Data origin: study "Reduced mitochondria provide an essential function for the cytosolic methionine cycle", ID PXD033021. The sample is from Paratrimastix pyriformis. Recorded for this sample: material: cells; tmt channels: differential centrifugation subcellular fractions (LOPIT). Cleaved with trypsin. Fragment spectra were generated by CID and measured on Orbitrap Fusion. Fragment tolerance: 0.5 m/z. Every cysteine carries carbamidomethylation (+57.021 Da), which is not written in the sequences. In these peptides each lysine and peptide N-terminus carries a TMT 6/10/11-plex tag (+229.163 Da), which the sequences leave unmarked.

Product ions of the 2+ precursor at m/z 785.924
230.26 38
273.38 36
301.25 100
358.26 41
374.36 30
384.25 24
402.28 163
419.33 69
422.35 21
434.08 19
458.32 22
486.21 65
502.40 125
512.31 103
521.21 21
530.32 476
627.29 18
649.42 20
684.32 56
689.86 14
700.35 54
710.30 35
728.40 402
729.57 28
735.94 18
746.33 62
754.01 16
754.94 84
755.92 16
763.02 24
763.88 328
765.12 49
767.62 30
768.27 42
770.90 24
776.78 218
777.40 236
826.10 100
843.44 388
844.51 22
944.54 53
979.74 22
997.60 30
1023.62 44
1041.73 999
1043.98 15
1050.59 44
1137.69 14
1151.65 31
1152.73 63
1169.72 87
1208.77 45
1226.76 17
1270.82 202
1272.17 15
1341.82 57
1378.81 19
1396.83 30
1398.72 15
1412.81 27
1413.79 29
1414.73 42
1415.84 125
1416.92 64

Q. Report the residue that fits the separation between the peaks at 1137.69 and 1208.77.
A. It works out to 71.08, which fits alanine (A) (residue mass 71.04).

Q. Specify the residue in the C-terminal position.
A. Residue: arginine (R).

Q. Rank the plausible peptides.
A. ATQPTPPGASATSR
Confidence: almost certain
Lower-ranked matches: nothing close

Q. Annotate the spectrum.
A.
| m/z | ion |
|---|---|
| 273.38 | a1 |
| 301.25 | b1 |
| 374.36 | a2 |
| 384.25 | b2-H2O |
| 402.28 | b2 |
| 422.35 | y9++ |
| 502.40 | a3 |
| 512.31 | b3-H2O |
| 521.21 | y5 |
| 530.32 | b3 |
| 710.30 | b5-H2O |
| 728.40 | b5 |
| 729.57 | b5 iso1 |
| 746.33 | y8 |
| 776.78 | p-H2O++ |
| 843.44 | y9 |
| 844.51 | y9 iso1 |
| 944.54 | y10 |
| 1023.62 | y11-H2O |
| 1041.73 | y11 |
| 1050.59 | b9 |
| 1137.69 | b10 |
| 1151.65 | y12-H2O |
| 1169.72 | y12 |
| 1208.77 | b11 |
| 1270.82 | y13 |
| 1378.81 | b13-H2O |
| 1396.83 | b13 |

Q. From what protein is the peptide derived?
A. COMM domain-containing protein (PAPYR_2134, A0ABQ8URS3), residues 167 to 180.

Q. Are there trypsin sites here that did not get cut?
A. Zero.

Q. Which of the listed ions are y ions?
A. y5, y8, y9, y10, y11, y12 and y13.

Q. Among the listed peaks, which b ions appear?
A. b1, b2, b3, b5, b9, b10, b11 and b13.